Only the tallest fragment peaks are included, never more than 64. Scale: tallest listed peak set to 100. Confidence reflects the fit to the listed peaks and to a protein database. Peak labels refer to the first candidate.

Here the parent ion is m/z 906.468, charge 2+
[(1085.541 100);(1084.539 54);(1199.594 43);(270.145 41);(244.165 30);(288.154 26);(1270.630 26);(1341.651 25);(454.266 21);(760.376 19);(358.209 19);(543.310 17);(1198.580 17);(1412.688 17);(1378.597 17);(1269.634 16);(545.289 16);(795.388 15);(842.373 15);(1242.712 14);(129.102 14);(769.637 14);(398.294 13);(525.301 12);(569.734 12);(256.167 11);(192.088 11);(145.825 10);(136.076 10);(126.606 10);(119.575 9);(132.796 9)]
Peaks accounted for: 244.165 -> y2, 358.209 -> y3, 1084.539 -> y9, 1198.580 -> y10, 1269.634 -> y11, 288.154 -> b3, 543.310 -> b6, 129.102 -> y1-18, 270.145 -> b3-18, 454.266 -> b5-18, 525.301 -> b6-18, 256.167 -> int. LAA
Peptide call: TSVLAAANPVESQWNPK - high
Modified residues: none | Share of listed intensity explained: 41% | Cleavages seen: 6 of 16 | Observed mass: 1810.921 Da | Order taken from the database: T1-V3, L4-A6, P9-W14, P16-K17

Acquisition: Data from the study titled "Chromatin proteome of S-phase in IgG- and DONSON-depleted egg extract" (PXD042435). This one is from Xenopus laevis. Enzymatic digestion was performed using trypsin. The instrument used was Orbitrap Fusion Lumos.